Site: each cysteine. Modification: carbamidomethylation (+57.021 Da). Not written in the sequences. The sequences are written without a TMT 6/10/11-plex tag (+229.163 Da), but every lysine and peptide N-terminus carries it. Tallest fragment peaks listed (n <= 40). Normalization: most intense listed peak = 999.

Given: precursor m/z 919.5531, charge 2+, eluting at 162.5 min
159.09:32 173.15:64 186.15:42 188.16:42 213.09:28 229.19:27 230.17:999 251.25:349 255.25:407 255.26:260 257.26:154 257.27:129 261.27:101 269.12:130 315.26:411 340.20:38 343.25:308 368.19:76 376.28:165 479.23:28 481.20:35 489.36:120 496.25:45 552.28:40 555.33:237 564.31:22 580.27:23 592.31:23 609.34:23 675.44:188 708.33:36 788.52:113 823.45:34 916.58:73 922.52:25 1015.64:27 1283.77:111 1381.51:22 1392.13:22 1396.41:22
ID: IPDPGNVQLWLK
Certainty: high
PTMs: only the fixed ones
Formula: C81[13C]8H142N18[15N]2O21
Theoretical neutral mass: 1837.0867 Da
Precursor mass error: +2.7 ppm
Matched intensity: 63%
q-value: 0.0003
From protein: Oxaloacetate tautomerase FAHD1, mitochondrial (A0A3Q2DQ84)
Protein positions: 136-147
Neutral mass: 1837.092 Da
Identified fragments:
immonium W 159.09
cleaved tag 230.17
PGN internal 269.12
a1 315.26
b1 343.25
PGNV internal 368.19
y1 376.28
PDPGN internal 481.20
y2 489.36
PGNVQ internal 496.25
b3 555.33
PDPGNV internal 580.27
PGNVQL internal 609.34
y3 675.44
y4 788.52
b6 823.45
y5 916.58
b7 922.52
y6 1015.64
y9 1283.77

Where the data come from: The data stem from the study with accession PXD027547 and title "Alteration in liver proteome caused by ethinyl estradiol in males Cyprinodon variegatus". This sample is of Cyprinodon variegatus origin. The proteins had been digested by trypsin. Data were collected on LTQ Orbitrap Elite.